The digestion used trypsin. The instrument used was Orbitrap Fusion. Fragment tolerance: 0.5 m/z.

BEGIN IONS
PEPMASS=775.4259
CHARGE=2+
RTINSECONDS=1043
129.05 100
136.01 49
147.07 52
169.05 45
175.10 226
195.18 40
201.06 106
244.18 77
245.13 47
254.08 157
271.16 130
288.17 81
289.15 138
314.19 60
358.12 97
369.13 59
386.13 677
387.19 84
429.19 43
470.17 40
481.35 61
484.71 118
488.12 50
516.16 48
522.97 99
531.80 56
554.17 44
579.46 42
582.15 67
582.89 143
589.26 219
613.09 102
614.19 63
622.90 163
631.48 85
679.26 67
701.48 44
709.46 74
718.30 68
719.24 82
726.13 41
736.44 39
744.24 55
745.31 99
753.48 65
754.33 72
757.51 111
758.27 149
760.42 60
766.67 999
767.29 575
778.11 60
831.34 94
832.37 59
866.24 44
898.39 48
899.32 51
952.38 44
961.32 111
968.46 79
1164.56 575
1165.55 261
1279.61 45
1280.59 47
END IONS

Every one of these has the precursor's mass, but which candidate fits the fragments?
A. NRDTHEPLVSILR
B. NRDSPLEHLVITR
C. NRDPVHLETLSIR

C
Matched b and y ion counts: 12 for A, 9 for B and 19 for C.

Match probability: 0.99
Explained peaks: y1 (175.10), b2-17 (254.08), b2 (271.16), y2 (288.17), a3 or y3-17 (358.12), b3-17 (369.13), b3 (386.13), b3+i (387.19), y4-18 (470.17), y8^2 (484.71), y4 (488.12), a5 (554.17), b5 (582.15), y10^2 (582.89), y5 (589.26), b6 (719.24), precursor-18^2 (766.67), precursor-17^2 (767.29), y7 (831.34), b8 (961.32), y8 (968.46), y10 (1164.56), y10+i (1165.55), y11 (1279.61)